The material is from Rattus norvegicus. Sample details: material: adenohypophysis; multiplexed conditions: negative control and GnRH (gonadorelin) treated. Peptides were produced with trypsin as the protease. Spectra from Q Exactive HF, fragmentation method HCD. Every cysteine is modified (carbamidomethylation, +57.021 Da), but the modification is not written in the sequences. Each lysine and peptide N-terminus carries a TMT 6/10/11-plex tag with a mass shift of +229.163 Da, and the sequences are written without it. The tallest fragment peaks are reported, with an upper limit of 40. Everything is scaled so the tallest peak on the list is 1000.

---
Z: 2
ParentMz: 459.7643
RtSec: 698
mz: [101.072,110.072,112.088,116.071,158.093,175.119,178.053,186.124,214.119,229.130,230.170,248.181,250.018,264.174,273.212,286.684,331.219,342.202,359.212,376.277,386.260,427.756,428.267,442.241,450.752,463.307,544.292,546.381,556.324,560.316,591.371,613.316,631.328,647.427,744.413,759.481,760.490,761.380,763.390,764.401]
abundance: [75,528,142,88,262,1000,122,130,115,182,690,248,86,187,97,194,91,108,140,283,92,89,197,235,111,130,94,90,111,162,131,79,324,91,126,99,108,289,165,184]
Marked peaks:
m/z 175.119: y1 +R
m/z 560.316: y6
m/z 359.212: b1 +E
m/z 544.292: b4 +GAG
m/z 631.328: b5 +S
m/z 744.413: b6 +L
m/z 158.093: y1-NH3
m/z 613.316: b5-H2O
m/z 331.219: a1
m/z 450.752: precursor-H2O(2+)
m/z 112.088: R-NH3 immonium
m/z 230.170: whole tag
Likeliest peptide: EGAGSLR
ID confidence: 90%
Chemical formula: C35[13C]4H68N11[15N]O13
Monoisotopic mass: 917.5133 Da
Precursor error: +0.8 ppm
Bonds covered: 4 of 6
Protein: G protein-regulated inducer of neurite outgrowth 1 (Gprin1, A0A8I6AJM0)
Protein's organism: Rattus norvegicus
Residues whose order the peaks leave open: G2-G4